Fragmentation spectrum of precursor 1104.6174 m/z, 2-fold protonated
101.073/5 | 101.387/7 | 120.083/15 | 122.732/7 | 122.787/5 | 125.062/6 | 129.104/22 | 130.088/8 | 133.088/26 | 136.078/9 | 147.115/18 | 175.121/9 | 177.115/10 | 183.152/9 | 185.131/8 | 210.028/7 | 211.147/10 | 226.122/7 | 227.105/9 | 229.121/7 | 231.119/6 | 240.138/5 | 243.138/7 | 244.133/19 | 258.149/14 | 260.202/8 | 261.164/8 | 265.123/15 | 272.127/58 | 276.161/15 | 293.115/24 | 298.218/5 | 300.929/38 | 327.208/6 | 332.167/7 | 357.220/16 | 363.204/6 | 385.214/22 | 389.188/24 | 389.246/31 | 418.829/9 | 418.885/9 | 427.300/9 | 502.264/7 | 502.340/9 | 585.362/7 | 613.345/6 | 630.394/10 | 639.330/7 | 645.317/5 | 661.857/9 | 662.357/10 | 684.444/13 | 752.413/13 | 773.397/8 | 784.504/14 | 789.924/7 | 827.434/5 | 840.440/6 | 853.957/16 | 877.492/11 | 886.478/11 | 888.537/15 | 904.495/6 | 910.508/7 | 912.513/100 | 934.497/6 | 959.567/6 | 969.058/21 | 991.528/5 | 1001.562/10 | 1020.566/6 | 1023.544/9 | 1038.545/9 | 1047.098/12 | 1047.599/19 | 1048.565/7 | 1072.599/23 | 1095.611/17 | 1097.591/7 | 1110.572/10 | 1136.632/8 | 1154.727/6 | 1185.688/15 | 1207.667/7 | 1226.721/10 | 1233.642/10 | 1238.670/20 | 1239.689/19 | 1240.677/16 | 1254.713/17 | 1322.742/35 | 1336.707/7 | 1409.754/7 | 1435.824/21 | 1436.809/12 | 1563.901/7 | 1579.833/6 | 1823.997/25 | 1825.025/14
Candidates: {"N[+0.9840]GVLPYQLHLAELEQIIEK": "98%"}
Precursor mass error: +16.5 ppm | Matched intensity: 55% | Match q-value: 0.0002 | Species: Leuconostoc gasicomitatum
Assigned peaks: 147.115 = y1+ | 276.161 = y2+ | 389.246 = y3+ | 502.340 = y4+ | 630.394 = y5+ | 1001.562 = y8+ | 1072.599 = y9+ | 1185.688 = y10+ | 1322.742 = y11+ | 1435.824 = y12+ | 1563.901 = y13+ | 1823.997 = y15+ | 912.513 = y15++ | 969.058 = y16++ | 1047.098 = y18++ | 272.127 = b3+ | 385.214 = b4+ | 773.397 = b7+ | 886.478 = b8+ | 1023.544 = b9+ | 1136.632 = b10+ | 1207.667 = b11+ | 1336.707 = b12+ | 789.924 = b14++ | 853.957 = b15++ | 910.508 = b16++ | 129.104 = y1-H2O+ | 130.088 = y1-NH3+ | 258.149 = y2-H2O+ | 244.133 = a3+ | 357.220 = a4+ | 1095.611 = prec-H2O++ | 183.152 = internal LP-CO | 185.131 = internal LA | 211.147 = internal LP | 243.138 = internal EL | 389.188 = internal PYQ | 639.330 = internal PYQLH | 101.073 = imm(Q) | 136.078 = imm(Y) | 1047.599 = y18++ isotope

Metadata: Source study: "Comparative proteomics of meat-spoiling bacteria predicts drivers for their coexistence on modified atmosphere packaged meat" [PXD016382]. Sample details: material: bacterial cells; medium: meat simulation medium; time: exponential growth phase. Protease: trypsin. The measurements used Q Exactive HF-X as the mass spectrometer and HCD for fragmentation.